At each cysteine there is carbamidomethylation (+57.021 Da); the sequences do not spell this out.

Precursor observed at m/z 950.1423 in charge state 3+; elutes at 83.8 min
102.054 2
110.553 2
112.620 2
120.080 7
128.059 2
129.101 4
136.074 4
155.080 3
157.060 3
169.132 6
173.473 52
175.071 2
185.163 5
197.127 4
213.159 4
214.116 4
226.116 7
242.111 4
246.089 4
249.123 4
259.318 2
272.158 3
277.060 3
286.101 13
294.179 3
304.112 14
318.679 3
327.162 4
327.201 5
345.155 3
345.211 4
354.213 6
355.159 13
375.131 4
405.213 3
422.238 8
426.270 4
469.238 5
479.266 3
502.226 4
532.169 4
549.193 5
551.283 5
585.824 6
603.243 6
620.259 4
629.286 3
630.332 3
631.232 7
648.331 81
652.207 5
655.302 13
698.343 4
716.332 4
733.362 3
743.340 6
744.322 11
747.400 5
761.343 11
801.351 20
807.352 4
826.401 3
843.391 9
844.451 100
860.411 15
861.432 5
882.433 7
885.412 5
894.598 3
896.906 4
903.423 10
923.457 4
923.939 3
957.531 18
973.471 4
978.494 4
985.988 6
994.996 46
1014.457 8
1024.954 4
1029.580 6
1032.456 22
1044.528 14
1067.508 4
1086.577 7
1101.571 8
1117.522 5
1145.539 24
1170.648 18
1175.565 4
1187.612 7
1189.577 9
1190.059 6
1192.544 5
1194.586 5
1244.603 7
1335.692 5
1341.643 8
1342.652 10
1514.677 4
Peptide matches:
1. SSEMNVLVPQKDGEFTELPVPEQFK	firm, 99%
PTMs: none
Precursor error: +1.8 ppm
Matched intensity: 62%
Cleavages seen: 15 of 24
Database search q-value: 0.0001
Source protein: Adenylyl cyclase-associated protein (H4Q32_006205, A0ABQ8LQF4)
Residues: 441-465
Stretches of unproven order: M4-N5, V6-L7, P9-Q10, K11-F15, F24-K25
Ion assignments:
- 294.179: y2+
- 422.238: y3+
- 551.283: y4+
- 648.331: y5+
- 747.400: y6+
- 844.451: y7+
- 957.531: y8+
- 479.266: y8++
- 1086.577: y9+
- 1187.612: y10+
- 882.433: y15++
- 994.996: y17++
- 1044.528: y18++
- 175.071: b2+
- 304.112: b3+
- 549.193: b5+
- 761.343: b7+
- 860.411: b8+
- 129.101: y1-H2O+
- 405.213: y3-NH3+
- 985.988: y17-H2O++
- 157.060: b2-H2O+
- 286.101: b3-H2O+
- 532.169: b5-NH3+
- 631.232: b6-NH3+
- 743.340: b7-H2O+
- 744.322: b7-NH3+
- 843.391: b8-NH3+
- 1067.508: b10-H2O+
- 1342.652: b24-H2O++
- 169.132: int. VP-CO
- 185.163: int. VL-CO
- 197.127: int. VP
- 213.159: int. VL
- 214.116: int. NV
- 226.116: int. PQ
- 246.089: int. MN
- 249.123: int. FT
- 327.201: int. NVL
- 345.155: int. MNV
- 354.213: int. PQK
- 355.159: int. PEQ
- 375.131: int. EMN
- 426.270: int. NVLV
- 469.238: int. PQKD
- 502.226: int. PEQF
- 655.302: int. PQKDGE
- 698.343: int. PVPEQF
- 102.054: imm. E
- 120.080: imm. F

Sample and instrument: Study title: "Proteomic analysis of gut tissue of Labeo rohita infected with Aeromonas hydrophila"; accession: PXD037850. Organism: Labeo rohita. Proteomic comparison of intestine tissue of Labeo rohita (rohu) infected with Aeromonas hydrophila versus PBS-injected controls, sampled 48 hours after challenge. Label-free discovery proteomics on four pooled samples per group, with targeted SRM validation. The sample: material: intestine tissue; treatment: vehicle (PBS injection); time: 48 hours post infection. Proteolysis: trypsin. The fragmentation method was HCD, and the measurements were made on Orbitrap Fusion.